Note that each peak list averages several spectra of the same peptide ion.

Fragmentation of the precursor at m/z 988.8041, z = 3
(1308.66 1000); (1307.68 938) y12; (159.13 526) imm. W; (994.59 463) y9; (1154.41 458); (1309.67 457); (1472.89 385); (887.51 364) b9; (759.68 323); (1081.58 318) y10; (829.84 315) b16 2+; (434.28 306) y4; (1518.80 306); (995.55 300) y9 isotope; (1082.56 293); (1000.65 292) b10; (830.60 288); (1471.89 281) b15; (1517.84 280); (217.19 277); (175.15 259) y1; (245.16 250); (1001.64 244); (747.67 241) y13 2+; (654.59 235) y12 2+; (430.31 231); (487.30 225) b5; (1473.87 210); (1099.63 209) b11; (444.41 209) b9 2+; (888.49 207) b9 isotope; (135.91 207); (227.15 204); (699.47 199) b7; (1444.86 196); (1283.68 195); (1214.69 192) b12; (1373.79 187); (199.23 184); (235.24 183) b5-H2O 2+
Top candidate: RASGDVIMGIVDTGVWPESPSFNDAGMR
Certainty: 90%
Alternative assignments: none
Monoisotopic mass: 2963.3906 Da
Intensity explained: 50%

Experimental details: The sample was prepared from Zea mays. Fragmentation = HCD. MS2 resolution: low (0.5 m/z tolerance).